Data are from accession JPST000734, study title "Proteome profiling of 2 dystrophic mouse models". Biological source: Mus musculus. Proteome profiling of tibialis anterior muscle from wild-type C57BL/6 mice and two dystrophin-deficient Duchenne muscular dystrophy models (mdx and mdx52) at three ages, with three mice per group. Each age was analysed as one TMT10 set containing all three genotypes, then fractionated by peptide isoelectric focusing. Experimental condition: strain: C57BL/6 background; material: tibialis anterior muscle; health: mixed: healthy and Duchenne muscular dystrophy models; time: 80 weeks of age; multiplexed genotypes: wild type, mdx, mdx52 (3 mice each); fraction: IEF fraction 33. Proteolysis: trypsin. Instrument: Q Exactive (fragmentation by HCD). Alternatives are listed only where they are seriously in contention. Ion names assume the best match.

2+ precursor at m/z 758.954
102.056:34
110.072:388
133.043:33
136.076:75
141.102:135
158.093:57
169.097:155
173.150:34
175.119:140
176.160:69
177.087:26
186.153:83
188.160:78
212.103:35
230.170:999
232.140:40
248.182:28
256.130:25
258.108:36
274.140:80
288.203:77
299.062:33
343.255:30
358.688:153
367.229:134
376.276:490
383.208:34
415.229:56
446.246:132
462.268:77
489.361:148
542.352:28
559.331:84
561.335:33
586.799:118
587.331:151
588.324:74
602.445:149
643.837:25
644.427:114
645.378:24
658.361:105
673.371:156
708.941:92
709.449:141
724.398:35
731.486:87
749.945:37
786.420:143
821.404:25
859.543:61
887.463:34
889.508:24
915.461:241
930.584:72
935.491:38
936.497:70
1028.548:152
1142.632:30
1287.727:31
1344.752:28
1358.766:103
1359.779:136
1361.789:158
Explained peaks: immonium E (102.056) | whole tag (230.170) | y1 (376.276) | y2 (489.361) | a2 (559.331) | y3 (602.445) | b3 (658.361) | y4 (731.486) | precursor-H2O^2 (749.945) | b4 (786.420) | y5 (859.543) | a5 (887.463) | b5 (915.461) | y6 (930.584) | b6 (1028.548)
Candidates, best first:
1) [TMT6plex]-EK[Succinyl]AQELLK[TMT6plex] [fairly high]
Modifications: a TMT 6/10/11-plex tag on the N-terminus, succinylation on K2 and a TMT 6/10/11-plex tag on K8; Molecular formula: C62[13C]8H119N13[15N]2O21; Bonds covered: 6 of 7